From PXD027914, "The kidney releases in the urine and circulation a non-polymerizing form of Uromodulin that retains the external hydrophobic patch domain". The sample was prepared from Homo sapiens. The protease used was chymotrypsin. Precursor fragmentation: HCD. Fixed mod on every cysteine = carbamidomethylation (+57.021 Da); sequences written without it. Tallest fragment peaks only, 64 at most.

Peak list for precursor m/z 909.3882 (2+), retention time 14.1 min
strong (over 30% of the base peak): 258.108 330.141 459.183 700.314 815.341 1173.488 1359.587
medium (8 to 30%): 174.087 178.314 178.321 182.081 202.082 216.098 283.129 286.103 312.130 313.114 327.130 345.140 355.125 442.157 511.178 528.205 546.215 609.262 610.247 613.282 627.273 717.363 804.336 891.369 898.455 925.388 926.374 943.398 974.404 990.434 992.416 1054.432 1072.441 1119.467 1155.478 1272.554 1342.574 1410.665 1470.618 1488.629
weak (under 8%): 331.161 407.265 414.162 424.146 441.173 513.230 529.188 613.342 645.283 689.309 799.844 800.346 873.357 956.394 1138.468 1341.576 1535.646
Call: NSQESVTEQDSKDSTY 99%
Modifications: none
Elemental formula: C72H112N20O35
Monoisotopic mass: 1816.7599 Da
Error: +1.1 ppm
Observed mass: 1816.762 Da
Peak identities: a2 (174.087), y1 (182.081), b2 (202.082), internal SQ (216.098), internal QE (258.108), y2 (283.129), b3-H2O (312.130), b3-NH3 (313.114), internal SQE-H2O (327.130), b3 (330.141), internal DSK (331.161), internal SQE (345.140), b4-H2O (441.173), b4-NH3 (442.157), b4 (459.183), b5-H2O (528.205), b5-NH3 (529.188), b5 (546.215), y5 (613.282), b6-H2O (627.273), b6 (645.283), y6 (700.314), y14-H2O^2+ (799.844), y14-H2O^2+ M+1 (800.346), y7 (815.341), y8-H2O (925.388), y8-NH3 (926.374), y8 (943.398), y9-H2O (1054.432), y9 (1072.441), y10-H2O (1155.478), y10 (1173.488), y11 (1272.554), y12-H2O (1341.576), y12-NH3 (1342.574), y12 (1359.587), y13-H2O (1470.618), y13 (1488.629), b14 (1535.646)